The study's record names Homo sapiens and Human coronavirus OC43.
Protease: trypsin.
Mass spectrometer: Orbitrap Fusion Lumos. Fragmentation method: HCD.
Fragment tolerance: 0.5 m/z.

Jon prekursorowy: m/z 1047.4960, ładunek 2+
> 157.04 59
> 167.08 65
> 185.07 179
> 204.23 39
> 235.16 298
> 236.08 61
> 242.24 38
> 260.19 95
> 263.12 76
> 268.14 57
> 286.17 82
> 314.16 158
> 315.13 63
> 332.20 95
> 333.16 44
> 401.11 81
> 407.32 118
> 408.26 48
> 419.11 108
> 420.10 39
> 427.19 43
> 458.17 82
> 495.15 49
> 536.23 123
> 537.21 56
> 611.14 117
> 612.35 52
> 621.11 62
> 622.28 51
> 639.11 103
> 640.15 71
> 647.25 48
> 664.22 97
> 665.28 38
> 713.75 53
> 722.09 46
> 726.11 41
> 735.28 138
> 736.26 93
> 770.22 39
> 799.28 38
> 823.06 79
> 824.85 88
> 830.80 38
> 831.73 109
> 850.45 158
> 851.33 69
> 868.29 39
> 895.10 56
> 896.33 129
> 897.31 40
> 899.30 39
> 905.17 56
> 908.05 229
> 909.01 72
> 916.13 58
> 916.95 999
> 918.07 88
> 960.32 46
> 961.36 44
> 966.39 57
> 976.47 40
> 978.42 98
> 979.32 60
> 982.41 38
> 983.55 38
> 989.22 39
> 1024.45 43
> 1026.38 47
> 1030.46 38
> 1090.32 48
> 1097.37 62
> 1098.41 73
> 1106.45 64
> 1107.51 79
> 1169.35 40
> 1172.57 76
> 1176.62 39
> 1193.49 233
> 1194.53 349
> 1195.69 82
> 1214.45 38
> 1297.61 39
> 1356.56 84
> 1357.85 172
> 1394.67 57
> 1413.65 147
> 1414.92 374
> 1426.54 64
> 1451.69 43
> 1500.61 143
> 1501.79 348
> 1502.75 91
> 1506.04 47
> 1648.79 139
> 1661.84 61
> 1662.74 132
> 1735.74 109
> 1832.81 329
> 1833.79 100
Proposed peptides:
* YVPSFSGYSQQDAQEFLK, very strong
Mods: none
Formula: C96H136N22O31
Calculated monoisotopic mass: 2092.9742 Da
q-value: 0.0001
Taxon: Homo sapiens
Peaks accounted for:
235.16 → a2
242.24 → y2-H2O
260.19 → y2
263.12 → b2
332.20 → a3
407.32 → y3
419.11 → a4
536.23 → y4
537.21 → y4 13C
647.25 → y5-NH3
664.22 → y5
665.28 → y5 13C
735.28 → y6
824.85 → y14 2+
850.45 → y7
851.33 → y7 13C
978.42 → y8
979.32 → y8 13C
1098.41 → b10-H2O
1106.45 → y9
1176.62 → y10-NH3
1193.49 → y10
1356.56 → y11
1413.65 → y12
1500.61 → y13